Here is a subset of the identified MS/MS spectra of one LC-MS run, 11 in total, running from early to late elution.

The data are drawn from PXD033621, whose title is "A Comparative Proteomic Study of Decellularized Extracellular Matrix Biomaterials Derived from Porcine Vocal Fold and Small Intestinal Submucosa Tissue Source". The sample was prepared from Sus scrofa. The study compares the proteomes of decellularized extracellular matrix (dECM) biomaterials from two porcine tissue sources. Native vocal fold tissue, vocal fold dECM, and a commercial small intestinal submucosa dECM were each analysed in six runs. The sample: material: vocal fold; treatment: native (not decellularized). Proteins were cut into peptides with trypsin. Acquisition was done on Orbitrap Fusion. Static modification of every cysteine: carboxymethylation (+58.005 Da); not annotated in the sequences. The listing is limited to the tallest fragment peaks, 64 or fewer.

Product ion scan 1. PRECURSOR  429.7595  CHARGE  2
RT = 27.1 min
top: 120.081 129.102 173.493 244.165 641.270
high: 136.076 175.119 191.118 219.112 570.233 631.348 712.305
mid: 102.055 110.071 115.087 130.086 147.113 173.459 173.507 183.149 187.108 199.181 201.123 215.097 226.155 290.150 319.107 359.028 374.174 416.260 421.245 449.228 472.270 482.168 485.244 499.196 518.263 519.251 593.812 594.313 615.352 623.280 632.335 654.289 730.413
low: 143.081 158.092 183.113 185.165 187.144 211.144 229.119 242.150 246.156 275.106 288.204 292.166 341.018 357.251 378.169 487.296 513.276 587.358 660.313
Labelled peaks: 129.102: y1-H2O | 130.086: y1-NH3 | 147.113: y1 | 211.144: b2-NH3 | 226.155: y2-H2O | 244.165: y2 | 357.251: y3 | 421.245: precursor-NH3^2 | 485.244: b4-NH3 | 518.263: y4 | 587.358: a5 | 615.352: b5 | 631.348: y5 | 730.413: y6
Putative peptide: KVICIPK [high, 99%]
Chemical formula: C39H71N9O10S
Calculated monoisotopic mass: 857.5045 Da
Intensity explained: 29%
Stretches of unproven order: none
Likely co-fragmented peptide: FAAAYCR, 2+, precursor 430.19. Ions: 175.119: y1 | 219.112: b2 | 290.150: b3 | 499.196: y3 | 570.233: y4 | 641.270: y5 | 712.305: y6

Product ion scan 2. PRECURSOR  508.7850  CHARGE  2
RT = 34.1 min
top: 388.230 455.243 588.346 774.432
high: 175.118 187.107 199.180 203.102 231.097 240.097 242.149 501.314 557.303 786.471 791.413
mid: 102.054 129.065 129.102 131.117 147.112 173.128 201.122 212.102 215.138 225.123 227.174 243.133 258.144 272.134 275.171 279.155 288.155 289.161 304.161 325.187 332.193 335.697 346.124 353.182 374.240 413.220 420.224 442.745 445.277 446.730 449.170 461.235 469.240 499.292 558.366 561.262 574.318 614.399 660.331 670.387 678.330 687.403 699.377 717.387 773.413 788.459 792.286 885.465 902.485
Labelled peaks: 102.054: E immonium | 129.102: y1-H2O | 147.112: y1 | 203.102: a2 | 231.097: b2 | 258.144: y2-NH3 | 275.171: y2 | 346.124: b3 | 374.240: y3 | 445.277: y4 | 558.366: y5 | 786.471: y7
Putative peptide: TEDIIAVQK [fairly high, 90%]
Chemical formula: C44H77N11O16
Calculated monoisotopic mass: 1015.5550 Da
Intensity explained: 15%
Stretches of unproven order: T1-E2

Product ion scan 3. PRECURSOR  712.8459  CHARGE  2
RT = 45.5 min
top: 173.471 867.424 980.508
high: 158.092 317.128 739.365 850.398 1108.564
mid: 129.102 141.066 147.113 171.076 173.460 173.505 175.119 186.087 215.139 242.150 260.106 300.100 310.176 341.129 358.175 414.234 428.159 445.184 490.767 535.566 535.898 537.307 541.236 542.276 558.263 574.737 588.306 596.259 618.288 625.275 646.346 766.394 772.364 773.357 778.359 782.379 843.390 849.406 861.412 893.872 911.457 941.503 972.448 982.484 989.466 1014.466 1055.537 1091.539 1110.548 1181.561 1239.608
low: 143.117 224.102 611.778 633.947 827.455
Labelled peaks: 129.102: y1-H2O | 147.113: y1 | 158.092: a2 | 186.087: b2 | 242.150: internal QI | 260.106: internal MQ | 300.100: b3-NH3 | 310.176: y2 | 317.128: b3 | 428.159: b4-NH3 | 445.184: b4 | 537.307: y4 | 541.236: b5-NH3 | 558.263: b5 | 739.365: y6 | 773.357: b7 | 849.406: y7-H2O | 850.398: y7-NH3 | 867.424: y7 | 980.508: y8 | 1091.539: y9-NH3 | 1108.564: y9 | 1239.608: y10
Putative peptide: NAMQIQSDNLYK [high, 99%]
Chemical formula: C60H97N17O21S
Calculated monoisotopic mass: 1423.6766 Da
Intensity explained: 52%
Stretches of unproven order: N1-A2, N9-L10

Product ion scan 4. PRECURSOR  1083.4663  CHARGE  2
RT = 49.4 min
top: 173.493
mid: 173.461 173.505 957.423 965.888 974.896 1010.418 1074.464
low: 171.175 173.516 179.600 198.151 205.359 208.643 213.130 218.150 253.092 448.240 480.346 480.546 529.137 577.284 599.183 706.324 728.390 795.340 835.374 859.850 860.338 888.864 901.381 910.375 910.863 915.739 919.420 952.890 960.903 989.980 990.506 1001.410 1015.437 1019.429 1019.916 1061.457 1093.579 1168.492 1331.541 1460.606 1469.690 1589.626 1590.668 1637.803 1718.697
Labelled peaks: 218.150: y2 | 253.092: b2 | 448.240: y4 | 529.137: b4 | 577.284: y5 | 706.324: y6 | 795.340: b12^2 | 835.374: y7 | 859.850: b13^2 | 901.381: b14-H2O^2 | 910.375: b14^2 | 957.423: y15^2 | 965.888: b15-H2O^2 | 974.896: b15^2 | 1001.410: b16-H2O^2 | 1010.418: b16^2 | 1074.464: precursor-H2O^2 | 1168.492: b9 | 1460.606: b11 | 1637.803: y13 | 1718.697: b13
Putative peptide: HDCDLLREQYEEETEAK [high, 99%]
Chemical formula: C89H136N24O37S
Calculated monoisotopic mass: 2164.9219 Da
Intensity explained: 38%
Stretches of unproven order: H1-D2, C3-D4, L5-Q9

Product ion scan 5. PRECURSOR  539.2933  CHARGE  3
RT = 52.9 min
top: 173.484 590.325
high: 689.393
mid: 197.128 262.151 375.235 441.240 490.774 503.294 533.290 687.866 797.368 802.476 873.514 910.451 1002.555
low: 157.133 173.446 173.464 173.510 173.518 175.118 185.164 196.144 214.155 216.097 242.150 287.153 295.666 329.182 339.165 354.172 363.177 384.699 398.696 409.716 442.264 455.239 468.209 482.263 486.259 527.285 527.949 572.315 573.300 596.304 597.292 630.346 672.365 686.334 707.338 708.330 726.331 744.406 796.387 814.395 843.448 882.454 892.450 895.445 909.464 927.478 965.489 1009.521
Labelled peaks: 175.118: y1 | 214.155: a2 | 216.097: internal SQ | 242.150: b2 | 262.151: y2 | 287.153: y5-NH3^2 | 295.666: y5^2 | 329.182: a3 | 339.165: b3-H2O | 363.177: b6-H2O^2 | 375.235: y3 | 398.696: b7-H2O^2 | 442.264: internal KEAL | 455.239: b8-H2O^2 | 468.209: b4-H2O | 486.259: internal LDEK | 503.294: y4 | 533.290: precursor-H2O^3 | 572.315: y5-H2O | 573.300: y5-NH3 | 590.325: y5 | 596.304: b5-H2O | 597.292: b5-NH3 | 630.346: y11^2 | 672.365: y6-NH3 | 687.866: y12^2 | 689.393: y6 | 726.331: b6-NH3 | 744.406: y13^2 | 796.387: b7-H2O | 797.368: b7-NH3 | 802.476: y7 | 814.395: b7 | 873.514: y8 | 909.464: b8-H2O | 910.451: b8-NH3 | 927.478: b8 | 1002.555: y9 | 1009.521: b9-NH3
Putative peptide: QLDEKEALVSQLSR [high, 99%]
Chemical formula: C68H118N20O25
Calculated monoisotopic mass: 1614.8577 Da
Intensity explained: 62%
Stretches of unproven order: E4-K5

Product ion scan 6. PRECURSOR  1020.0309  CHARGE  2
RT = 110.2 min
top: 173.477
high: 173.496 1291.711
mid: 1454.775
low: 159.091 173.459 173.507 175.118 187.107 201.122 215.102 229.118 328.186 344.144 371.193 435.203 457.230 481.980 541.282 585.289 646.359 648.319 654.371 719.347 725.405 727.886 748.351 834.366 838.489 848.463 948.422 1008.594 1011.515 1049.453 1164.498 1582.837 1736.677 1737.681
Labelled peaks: 175.118: y1 | 187.107: a2 | 215.102: b2 | 344.144: b3 | 371.193: internal ELQ | 457.230: b4 | 541.282: y4 | 585.289: b5 | 646.359: y12^2 | 654.371: y5 | 725.405: y6 | 727.886: y13^2 | 748.351: b6 | 838.489: y7 | 848.463: y15^2 | 1008.594: y9 | 1011.515: precursor-NH3^2 | 1291.711: y12 | 1454.775: y13 | 1582.837: y14
Putative peptide: DVELQYPADAVLALTQHR [high, 99%]
Chemical formula: C90H143N25O29
Calculated monoisotopic mass: 2038.0484 Da
Intensity explained: 29%
Stretches of unproven order: D1-V2, P7-D9, A10-V11, T15-H17

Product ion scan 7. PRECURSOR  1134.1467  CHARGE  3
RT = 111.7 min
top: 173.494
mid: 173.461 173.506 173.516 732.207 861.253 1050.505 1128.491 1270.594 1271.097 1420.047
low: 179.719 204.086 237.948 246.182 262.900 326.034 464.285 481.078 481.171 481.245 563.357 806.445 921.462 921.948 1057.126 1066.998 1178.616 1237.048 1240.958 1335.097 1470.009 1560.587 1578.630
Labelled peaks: 246.182: y2 | 464.285: y4 | 563.357: y5 | 732.207: b6 | 806.445: y8 | 861.253: b7 | 921.462: y9 | 1050.505: y10 | 1066.998: y20^2 | 1128.491: precursor-NH3^3 | 1178.616: y11 | 1270.594: y23^2 | 1271.097: y23^2+i | 1335.097: y24^2
Putative peptide: CACSNHEPYFGYAGAFNCLKEDAGDVAFVK [fairly high, 90%]
Chemical formula: C149H210N36O50S3
Calculated monoisotopic mass: 3399.4159 Da
Intensity explained: 34%
Stretches of unproven order: C1-H6, P8-F10, G11-L19, A23-D25, A27-F28, V29-K30

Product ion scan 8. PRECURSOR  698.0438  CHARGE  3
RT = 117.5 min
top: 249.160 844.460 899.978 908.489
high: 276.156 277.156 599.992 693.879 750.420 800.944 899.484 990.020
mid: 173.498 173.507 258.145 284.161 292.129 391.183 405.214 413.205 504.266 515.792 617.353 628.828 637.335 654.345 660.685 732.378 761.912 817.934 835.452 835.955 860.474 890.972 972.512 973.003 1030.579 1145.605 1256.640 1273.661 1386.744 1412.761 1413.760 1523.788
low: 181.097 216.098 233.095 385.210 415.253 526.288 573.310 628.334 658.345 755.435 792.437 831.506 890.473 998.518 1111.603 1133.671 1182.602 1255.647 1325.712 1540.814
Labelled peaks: 216.098: internal QS | 249.160: a2 | 258.145: y2-H2O | 276.156: y2 | 277.156: b2 | 292.129: internal YQ | 391.183: y3 | 405.214: b3 | 415.253: internal STLL | 504.266: y4 | 515.792: y9^2 | 573.310: y10^2 | 617.353: y5 | 628.334: y11-H2O^2 | 628.828: y11-NH3^2 | 637.335: y11^2 | 693.879: y12^2 | 732.378: y6 | 750.420: y13^2 | 792.437: y14-NH3^2 | 800.944: y14^2 | 835.452: y15-H2O^2 | 835.955: y15-H2O^2+i | 844.460: y15^2 | 860.474: y7 | 899.484: y16-H2O^2 | 899.978: b16-H2O^2 | 908.489: y16^2 | 990.020: y17^2 | 1030.579: y9 | 1145.605: y10 | 1255.647: y11-H2O | 1256.640: y11-NH3 | 1273.661: y11 | 1386.744: y12
Putative peptide: LYQSTLLQDGLKDLLDEK [high, 99%]
Chemical formula: C93H154N22O32
Calculated monoisotopic mass: 2091.1100 Da
Intensity explained: 81%
Stretches of unproven order: G10-L11, E17-K18

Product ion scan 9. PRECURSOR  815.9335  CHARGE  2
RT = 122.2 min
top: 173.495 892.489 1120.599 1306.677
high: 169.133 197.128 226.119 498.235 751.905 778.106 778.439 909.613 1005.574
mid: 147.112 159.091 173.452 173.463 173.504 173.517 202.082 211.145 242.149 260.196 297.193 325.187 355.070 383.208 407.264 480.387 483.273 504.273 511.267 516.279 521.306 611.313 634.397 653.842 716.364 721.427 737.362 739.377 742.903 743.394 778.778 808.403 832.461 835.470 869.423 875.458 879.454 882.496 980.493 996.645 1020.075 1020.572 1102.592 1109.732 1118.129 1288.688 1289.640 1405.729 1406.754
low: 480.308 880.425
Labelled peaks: 147.112: y1 | 159.091: W immonium | 169.133: internal PV-CO | 197.128: internal PV | 202.082: internal NS | 226.119: b3 | 260.196: y2 | 297.193: a4 | 325.187: b4 | 383.208: internal PVW | 407.264: y3 | 483.273: a5 | 498.235: internal PVWD | 511.267: b5 | 521.306: y4 | 634.397: y5 | 653.842: y11^2 | 721.427: y6 | 739.377: b7 | 742.903: y13-H2O^2 | 743.394: y13-NH3^2 | 751.905: y13^2 | 835.470: y7 | 875.458: y8-NH3 | 892.489: y8 | 1005.574: y9 | 1102.592: y10-H2O | 1120.599: y10 | 1289.640: y11-NH3 | 1306.677: y11 | 1405.729: y12
Putative peptide: GAPVWDLGNSLNFLK [high, 99%]
Chemical formula: C76H115N19O21
Calculated monoisotopic mass: 1629.8515 Da
Intensity explained: 62%
Stretches of unproven order: G1-A2

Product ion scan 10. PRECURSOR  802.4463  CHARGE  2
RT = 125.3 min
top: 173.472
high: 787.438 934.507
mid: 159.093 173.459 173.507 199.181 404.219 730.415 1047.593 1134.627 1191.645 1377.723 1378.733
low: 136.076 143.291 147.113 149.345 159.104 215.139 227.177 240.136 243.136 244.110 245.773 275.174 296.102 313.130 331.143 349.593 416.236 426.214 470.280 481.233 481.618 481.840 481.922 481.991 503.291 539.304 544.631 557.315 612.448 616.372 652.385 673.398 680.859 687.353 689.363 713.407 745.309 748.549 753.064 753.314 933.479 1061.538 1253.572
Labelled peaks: 147.113: y1 | 159.093: W immonium | 199.181: a2 | 227.177: b2 | 244.110: internal WG | 275.174: y3 | 313.130: internal WGS-H2O | 331.143: internal WGS | 404.219: y4 | 470.280: b4 | 503.291: y5 | 539.304: b5-H2O | 557.315: b5 | 616.372: y6 | 652.385: b6-H2O | 673.398: y7 | 680.859: y14-NH3^2 | 689.363: y14^2 | 730.415: y8 | 787.438: y9 | 934.507: y10 | 1047.593: y11 | 1134.627: y12 | 1191.645: y13 | 1377.723: y14 | 1378.733: y14+i
Putative peptide: LLWGSLFGGGLVEGAK [high, 99%]
Chemical formula: C76H118N18O20
Calculated monoisotopic mass: 1602.8770 Da
Intensity explained: 54%
Stretches of unproven order: G14-A15

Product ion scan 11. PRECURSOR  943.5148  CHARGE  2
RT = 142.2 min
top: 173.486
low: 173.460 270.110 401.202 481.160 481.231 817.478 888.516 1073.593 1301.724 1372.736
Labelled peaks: 270.110: b3-H2O | 401.202: b4 | 817.478: y7 | 888.516: y8 | 1073.593: y10 | 1301.724: y12 | 1372.736: y13
Putative peptide: DTALLADLGQASSLLLER [fairly high, 90%]
Chemical formula: C81H140N22O29
Calculated monoisotopic mass: 1885.0157 Da
Intensity explained: 9%
Stretches of unproven order: D1-L4, D7-L8, G9-Q10, S12-R18